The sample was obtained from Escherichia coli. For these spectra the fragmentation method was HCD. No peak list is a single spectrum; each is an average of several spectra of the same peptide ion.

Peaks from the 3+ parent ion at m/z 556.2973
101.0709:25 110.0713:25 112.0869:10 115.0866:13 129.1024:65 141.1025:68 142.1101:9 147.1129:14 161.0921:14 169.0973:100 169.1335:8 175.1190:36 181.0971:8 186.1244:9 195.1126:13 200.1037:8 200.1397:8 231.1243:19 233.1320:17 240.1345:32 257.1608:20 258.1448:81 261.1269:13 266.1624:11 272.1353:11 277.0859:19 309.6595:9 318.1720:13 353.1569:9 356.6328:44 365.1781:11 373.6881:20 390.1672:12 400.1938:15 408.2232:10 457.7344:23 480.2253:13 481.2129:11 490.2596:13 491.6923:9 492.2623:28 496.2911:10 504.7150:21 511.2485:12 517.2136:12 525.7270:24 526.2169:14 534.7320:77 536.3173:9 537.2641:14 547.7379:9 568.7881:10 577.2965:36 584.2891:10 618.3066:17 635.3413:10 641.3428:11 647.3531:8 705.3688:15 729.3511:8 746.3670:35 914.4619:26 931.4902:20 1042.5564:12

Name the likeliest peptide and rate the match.
  KHSHQQPAKPAAQPAA - 99%

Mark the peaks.
y3+ at 258.1448 | b6+ at 746.3670 | y3-H2O+ at 240.1345 | b8+ at 914.4619 | imm. H at 110.0713 | imm. Q at 101.0709 | b8++ at 457.7344 | b6++ at 373.6881 | b5+ at 618.3066 | b13++ at 705.3688 | y2+ at 161.0921 | b4+ at 490.2596 | y6-NH3+ at 511.2485 | b9+ at 1042.5564 | b2+ at 266.1624 | internal SHQQ at 481.2129 | b12++ at 641.3428 | b6-NH3++ at 365.1781 | internal SHQ at 353.1569 | internal PAKPAA at 536.3173 | b5++ at 309.6595 | b6-NH3+ at 729.3511